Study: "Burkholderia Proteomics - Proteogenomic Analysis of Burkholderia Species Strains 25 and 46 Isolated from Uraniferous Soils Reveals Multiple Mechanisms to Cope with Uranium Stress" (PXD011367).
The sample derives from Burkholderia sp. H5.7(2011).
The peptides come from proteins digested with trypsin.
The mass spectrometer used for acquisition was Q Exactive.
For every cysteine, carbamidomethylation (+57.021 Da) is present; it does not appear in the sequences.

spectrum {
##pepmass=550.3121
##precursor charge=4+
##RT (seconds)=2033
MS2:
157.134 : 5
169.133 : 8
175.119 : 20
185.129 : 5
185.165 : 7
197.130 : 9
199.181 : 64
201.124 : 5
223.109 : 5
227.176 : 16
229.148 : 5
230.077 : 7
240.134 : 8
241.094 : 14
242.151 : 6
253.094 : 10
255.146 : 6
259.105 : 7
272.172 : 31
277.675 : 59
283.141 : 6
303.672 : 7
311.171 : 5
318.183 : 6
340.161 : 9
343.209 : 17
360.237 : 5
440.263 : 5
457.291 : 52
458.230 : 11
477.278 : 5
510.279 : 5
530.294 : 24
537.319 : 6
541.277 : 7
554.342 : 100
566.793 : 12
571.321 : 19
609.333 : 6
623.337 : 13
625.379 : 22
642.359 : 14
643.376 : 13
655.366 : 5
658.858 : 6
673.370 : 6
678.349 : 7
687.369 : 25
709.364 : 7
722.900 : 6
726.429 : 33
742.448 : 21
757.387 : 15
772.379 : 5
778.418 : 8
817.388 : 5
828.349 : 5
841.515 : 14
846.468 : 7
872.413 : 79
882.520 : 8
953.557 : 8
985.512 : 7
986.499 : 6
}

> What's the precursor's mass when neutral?
A neutral mass of 2197.219 Da follows from (m/z − 1.00728) × 4.

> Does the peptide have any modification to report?
Yes. Modification(s): oxidation on M3.

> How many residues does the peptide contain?
21 amino acid residues.

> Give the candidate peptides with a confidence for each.
DNM[+15.9949]KKPVVGFIAGVTAPPGKR, probability 99%

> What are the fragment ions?
175.12,y1
360.24,y3
457.29,y4
229.15,y4^2+
554.34,y5
277.68,y5^2+
625.38,y6
726.43,y7
882.52,y9
953.56,y10
477.28,y10^2+
230.08,b2
985.51,b9
566.79,b10^2+
623.34,b11^2+
658.86,b12^2+
687.37,b13^2+
343.21,y3-17
440.26,y4-17
537.32,y5-17
778.42,b15-18^2+
157.13,int(IA-28)
169.13,int(PV-28)
185.13,int(IA)
197.13,int(PV)
201.12,int(VT)
242.15,int(IAG)
318.18,int(GFI)

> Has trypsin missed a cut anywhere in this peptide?
Cleavage did not occur after K4 and K20; the total is 2.

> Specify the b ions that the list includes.
b2, b9, b10, b11, b12 and b13.